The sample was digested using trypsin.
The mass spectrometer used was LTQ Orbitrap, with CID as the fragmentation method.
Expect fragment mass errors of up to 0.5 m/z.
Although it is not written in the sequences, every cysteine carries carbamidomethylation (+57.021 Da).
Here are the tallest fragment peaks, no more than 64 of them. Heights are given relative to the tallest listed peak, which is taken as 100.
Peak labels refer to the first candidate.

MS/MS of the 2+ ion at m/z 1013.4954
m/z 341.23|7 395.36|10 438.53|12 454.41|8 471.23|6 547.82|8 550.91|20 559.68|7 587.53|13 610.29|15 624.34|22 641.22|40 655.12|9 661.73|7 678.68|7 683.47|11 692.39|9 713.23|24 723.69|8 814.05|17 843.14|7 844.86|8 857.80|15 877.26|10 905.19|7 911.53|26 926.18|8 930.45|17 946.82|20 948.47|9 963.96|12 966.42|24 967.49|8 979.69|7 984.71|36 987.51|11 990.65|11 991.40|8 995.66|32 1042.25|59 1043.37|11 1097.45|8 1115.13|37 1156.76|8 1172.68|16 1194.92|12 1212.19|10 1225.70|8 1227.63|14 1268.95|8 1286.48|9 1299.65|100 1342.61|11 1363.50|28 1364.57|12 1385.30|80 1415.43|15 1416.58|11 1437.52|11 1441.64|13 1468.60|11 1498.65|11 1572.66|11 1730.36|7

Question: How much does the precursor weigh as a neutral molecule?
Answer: With 1.00728 as the proton mass, (m/z − 1.00728) × 2 = 2024.976 Da.

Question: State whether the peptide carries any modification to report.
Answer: No.

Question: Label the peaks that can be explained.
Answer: {"y5": 641.22, "y8 +GNV": 911.53, "y9 +M": 1042.25, "y12 +SGL": 1299.65, "y15 +SSV": 1572.66, "b3 +IIN": 341.23, "b4 +I": 454.41, "b10": 984.71, "b12 +MG": 1172.68, "b13 +N": 1286.48, "y5-NH3": 624.34, "y14-NH3": 1468.60, "b6-H2O": 610.29, "b10-H2O": 966.42, "b11-H2O": 1097.45, "y9+i": 1043.37}

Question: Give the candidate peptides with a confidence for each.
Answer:
1) IINISSVSGLMGNVGQCNY (99%)

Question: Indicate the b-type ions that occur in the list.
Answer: b3, b4, b10, b12 and b13.

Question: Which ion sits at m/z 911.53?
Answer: For m/z 911.53, the assignment is y8: the last 8 residues (GNVGQCNY), charge 1+.

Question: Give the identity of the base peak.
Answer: m/z 1299.65 corresponds to y12, i.e. the last 12 residues (SGLMGNVGQCNY), charge 1+.